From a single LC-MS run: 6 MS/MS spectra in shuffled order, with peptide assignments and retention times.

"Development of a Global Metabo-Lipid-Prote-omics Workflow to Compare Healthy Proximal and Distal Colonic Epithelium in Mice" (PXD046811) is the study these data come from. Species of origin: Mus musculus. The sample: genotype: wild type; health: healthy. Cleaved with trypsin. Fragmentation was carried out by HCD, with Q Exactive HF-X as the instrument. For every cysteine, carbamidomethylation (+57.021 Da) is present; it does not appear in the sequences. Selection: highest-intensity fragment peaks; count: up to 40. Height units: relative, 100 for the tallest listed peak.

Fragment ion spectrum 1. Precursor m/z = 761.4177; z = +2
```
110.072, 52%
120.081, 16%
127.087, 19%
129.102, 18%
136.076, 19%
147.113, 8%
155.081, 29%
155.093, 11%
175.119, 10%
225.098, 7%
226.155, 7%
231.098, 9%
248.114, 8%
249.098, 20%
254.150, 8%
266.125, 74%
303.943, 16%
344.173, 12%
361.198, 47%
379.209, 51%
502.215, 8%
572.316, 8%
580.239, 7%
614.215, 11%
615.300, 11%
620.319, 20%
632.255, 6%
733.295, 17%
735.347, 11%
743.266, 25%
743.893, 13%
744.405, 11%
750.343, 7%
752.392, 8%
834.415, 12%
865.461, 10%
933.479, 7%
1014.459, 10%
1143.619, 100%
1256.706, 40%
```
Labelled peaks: 175.119 -> y1 +R; 620.319 -> y5; 735.347 -> y6 +D; 834.415 -> y7 +V; 933.479 -> y8 +V; 1143.619 -> y10 +PL; 572.316 -> y10++; 1256.706 -> y11 +L; 266.125 -> b2 +HQ; 379.209 -> b3 +L; 248.114 -> b2-H2O; 249.098 -> b2-NH3; 361.198 -> b3-H2O; 110.072 -> H immonium
Proposed peptide: HQLPLVVDAICTR [99%]
Elution time: 79.5 minutes

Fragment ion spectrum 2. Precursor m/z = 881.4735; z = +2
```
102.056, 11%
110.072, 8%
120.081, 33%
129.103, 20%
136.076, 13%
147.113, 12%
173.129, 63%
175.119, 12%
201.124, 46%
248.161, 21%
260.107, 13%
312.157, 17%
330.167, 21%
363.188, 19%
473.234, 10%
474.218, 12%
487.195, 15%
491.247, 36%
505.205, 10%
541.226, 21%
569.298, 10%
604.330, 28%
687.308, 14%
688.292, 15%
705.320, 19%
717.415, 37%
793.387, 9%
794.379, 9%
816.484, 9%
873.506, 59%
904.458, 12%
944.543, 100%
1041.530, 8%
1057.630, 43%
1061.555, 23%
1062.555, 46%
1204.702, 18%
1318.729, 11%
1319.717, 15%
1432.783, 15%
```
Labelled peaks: 147.113 -> y1 +K; 248.161 -> y2 +T; 363.188 -> y3 +D; 491.247 -> y4 +Q; 604.330 -> y5 +I; 717.415 -> y6 +L; 816.484 -> y7 +V; 873.506 -> y8 +G; 944.543 -> y9 +A; 1057.630 -> y10 +I; 1204.702 -> y11 +F; 1318.729 -> y12 +N; 1432.783 -> y14 +GG; 201.124 -> b2 +SL; 330.167 -> b3 +E; 705.320 -> b7; 129.103 -> y1-H2O; 473.234 -> y4-H2O; 474.218 -> y4-NH3; 312.157 -> b3-H2O; 541.226 -> b6-NH3; 687.308 -> b7-H2O; 688.292 -> b7-NH3; 173.129 -> a2; 102.056 -> E immonium; 120.081 -> F immonium
Proposed peptide: SLEGGNFIAGVLIQDTK [99%]
Elution time: 103.7 minutes

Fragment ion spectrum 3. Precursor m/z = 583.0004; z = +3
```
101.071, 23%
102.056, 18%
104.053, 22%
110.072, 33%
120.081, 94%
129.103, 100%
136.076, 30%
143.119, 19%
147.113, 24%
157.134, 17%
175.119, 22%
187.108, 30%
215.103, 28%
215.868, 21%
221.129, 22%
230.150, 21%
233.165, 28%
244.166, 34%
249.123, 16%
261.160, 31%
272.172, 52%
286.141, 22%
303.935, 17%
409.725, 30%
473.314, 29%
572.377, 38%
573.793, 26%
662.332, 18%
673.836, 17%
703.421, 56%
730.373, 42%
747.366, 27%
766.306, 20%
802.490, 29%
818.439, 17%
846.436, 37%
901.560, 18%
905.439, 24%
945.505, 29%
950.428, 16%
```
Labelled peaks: 147.113 -> y1 +K; 244.166 -> y2 +P; 473.314 -> y4 +TK; 572.377 -> y5 +V; 703.421 -> y6 +M; 802.490 -> y7 +V; 901.560 -> y8 +V; 747.366 -> b6; 846.436 -> b7 +V; 945.505 -> b8 +V; 129.103 -> y1-H2O; 818.439 -> a7; 102.056 -> E immonium; 104.053 -> M immonium; 120.081 -> F immonium
Proposed peptide: IDEKNFVVVMVTKPK [99%]
Elution time: 75.7 minutes

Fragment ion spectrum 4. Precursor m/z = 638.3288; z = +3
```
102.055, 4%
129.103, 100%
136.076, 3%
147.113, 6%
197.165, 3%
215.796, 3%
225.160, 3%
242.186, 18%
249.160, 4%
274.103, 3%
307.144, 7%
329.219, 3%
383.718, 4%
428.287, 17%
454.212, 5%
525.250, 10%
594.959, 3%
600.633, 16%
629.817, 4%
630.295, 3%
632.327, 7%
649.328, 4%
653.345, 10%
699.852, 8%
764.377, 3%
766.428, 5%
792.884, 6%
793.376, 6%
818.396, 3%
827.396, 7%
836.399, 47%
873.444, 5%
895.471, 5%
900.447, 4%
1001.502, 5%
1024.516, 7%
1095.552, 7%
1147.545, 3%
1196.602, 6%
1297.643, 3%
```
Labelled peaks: 147.113 -> y1 +K; 307.144 -> y2 +C; 454.212 -> y3 +F; 525.250 -> y4 +A; 653.345 -> y5 +K; 766.428 -> y6 +I; 383.718 -> y6++; 895.471 -> y7 +E; 1024.516 -> y8 +E; 1095.552 -> y9 +A; 1196.602 -> y10 +T; 1297.643 -> y11 +T; 649.328 -> y11++; 699.852 -> y12++ +T; 764.377 -> y13++ +E; 792.884 -> y14++ +G; 836.399 -> y15++ +S; 900.447 -> y16++ +K; 600.633 -> y16+++; 242.186 -> b2 +LK; 329.219 -> b3 +S; 1147.545 -> b11; 129.103 -> y1-H2O; 827.396 -> y15-H2O++; 225.160 -> b2-NH3; 632.327 -> prec-H2O+++; 274.103 -> int(SGE); 102.055 -> E immonium
Proposed peptide: LKSGETTTAEEIKAFCK [99%]
Elution time: 55.4 minutes

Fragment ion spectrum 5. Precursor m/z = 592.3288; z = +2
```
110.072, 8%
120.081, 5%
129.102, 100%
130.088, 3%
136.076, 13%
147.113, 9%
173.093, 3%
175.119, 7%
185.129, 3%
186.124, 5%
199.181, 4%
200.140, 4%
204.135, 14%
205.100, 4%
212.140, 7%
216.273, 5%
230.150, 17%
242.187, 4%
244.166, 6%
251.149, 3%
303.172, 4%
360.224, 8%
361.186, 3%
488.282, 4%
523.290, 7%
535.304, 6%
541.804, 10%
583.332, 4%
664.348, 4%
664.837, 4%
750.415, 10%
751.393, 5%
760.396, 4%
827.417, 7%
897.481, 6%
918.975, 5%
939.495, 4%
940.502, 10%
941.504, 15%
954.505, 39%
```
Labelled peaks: 147.113 -> y1 +K; 204.135 -> y2 +G; 360.224 -> y4 +GV; 523.290 -> y5 +Y; 750.415 -> y8 +GGI; 897.481 -> y9 +F; 954.505 -> y10 +G; 541.804 -> y11++ +K; 230.150 -> b2 +TK; 129.102 -> y1-H2O; 130.088 -> y1-NH3; 186.124 -> y2-H2O; 212.140 -> b2-H2O; 120.081 -> F immonium; 136.076 -> Y immonium
Proposed peptide: TKGFGGIYGVGK [99%]
Elution time: 55.4 minutes

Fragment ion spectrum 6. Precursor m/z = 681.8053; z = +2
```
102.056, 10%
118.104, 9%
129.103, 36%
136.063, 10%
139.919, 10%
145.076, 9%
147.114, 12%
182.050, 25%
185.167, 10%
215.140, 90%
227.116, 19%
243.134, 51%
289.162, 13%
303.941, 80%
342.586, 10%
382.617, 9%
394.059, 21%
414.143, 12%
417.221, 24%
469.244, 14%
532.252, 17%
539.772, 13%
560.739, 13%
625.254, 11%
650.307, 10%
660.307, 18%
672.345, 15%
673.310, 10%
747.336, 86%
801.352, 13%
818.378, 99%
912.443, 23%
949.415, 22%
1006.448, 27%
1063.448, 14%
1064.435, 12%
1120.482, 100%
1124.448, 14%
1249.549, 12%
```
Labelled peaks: 289.162 -> y3 +GGR; 417.221 -> y4 +Q; 532.252 -> y5 +D; 660.307 -> y6 +Q; 747.336 -> y7 +S; 818.378 -> y8 +A; 949.415 -> y9 +M; 1006.448 -> y10 +G; 1063.448 -> y11 +G; 1120.482 -> y12 +G; 560.739 -> y12++; 243.134 -> b2 +LE; 801.352 -> y8-NH3; 215.140 -> a2; 102.056 -> E immonium
Proposed peptide: LEGGGMASQDQGGR [99%]
Elution time: 30.1 minutes